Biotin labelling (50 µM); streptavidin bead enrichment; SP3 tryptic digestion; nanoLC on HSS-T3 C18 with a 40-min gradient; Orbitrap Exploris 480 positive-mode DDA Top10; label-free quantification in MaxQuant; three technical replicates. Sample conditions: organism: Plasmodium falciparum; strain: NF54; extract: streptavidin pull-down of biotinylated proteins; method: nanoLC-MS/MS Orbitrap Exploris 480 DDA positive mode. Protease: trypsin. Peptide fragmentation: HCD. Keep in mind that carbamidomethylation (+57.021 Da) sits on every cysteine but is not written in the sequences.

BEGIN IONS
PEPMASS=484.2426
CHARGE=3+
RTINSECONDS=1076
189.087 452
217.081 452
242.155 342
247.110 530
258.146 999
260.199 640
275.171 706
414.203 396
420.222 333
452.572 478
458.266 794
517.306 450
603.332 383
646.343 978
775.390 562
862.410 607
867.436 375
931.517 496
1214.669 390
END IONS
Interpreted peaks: 189.087 (int(ES-CO)) | 217.081 (int(ES)) | 258.146 (y2-NH3) | 275.171 (y2) | 458.266 (b4) | 517.306 (y4) | 646.343 (y5) | 775.390 (y6) | 862.410 (y7)
Sequence: KIESMSEEEIQK [almost certain, 99%]
Modifications: none; Formula: C60H103N15O24S; Calculated monoisotopic mass: 1449.7021 Da; Precursor error: +2.7 ppm; Cleavages seen: 6 of 11; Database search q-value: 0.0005